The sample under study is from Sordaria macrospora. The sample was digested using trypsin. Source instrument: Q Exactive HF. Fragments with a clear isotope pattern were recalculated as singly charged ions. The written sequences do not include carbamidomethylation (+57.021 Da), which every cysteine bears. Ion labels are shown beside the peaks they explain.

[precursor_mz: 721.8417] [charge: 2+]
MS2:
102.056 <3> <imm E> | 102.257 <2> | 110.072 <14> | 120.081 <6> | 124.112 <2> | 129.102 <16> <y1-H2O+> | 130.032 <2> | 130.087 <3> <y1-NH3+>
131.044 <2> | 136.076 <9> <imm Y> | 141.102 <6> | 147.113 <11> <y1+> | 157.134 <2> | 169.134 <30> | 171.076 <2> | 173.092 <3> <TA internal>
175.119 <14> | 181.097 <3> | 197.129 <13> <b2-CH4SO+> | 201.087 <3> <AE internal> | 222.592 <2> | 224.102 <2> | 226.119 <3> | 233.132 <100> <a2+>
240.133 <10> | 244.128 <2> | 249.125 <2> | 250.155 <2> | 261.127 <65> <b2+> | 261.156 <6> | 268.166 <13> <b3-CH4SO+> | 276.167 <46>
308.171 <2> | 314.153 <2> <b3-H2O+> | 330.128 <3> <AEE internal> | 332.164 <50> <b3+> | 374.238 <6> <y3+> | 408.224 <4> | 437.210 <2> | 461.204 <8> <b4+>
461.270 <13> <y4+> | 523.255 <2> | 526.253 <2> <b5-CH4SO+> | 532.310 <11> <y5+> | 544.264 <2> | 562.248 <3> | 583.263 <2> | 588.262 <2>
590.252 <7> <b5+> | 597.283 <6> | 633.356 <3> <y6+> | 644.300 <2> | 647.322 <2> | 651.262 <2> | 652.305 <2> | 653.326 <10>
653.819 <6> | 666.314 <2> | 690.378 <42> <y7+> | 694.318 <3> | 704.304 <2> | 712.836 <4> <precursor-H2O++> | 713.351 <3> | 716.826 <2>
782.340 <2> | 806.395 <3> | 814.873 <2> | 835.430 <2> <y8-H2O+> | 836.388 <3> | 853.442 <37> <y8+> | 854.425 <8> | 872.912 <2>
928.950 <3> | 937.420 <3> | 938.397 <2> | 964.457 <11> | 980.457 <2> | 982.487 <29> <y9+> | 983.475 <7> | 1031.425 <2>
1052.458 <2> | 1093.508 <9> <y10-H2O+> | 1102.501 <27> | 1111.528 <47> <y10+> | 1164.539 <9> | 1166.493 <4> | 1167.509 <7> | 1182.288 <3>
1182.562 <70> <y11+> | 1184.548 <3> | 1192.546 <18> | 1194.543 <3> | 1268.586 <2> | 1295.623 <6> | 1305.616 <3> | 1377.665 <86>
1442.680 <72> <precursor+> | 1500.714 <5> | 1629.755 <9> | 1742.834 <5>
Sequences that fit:
  M[Oxidation]LAEEYGTASNIK [highly likely]
Chemical formula: C61H99N15O23S | Precursor error: -4.9 ppm | Share of listed intensity explained: 59% | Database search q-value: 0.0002 | From protein: eRF1/Pelota-like N-terminal domain-containing protein (SMACR_08845, A0A8S8ZVL2) | Species: Sordaria macrospora | Stretches of unproven order: M1-L2, N11-I12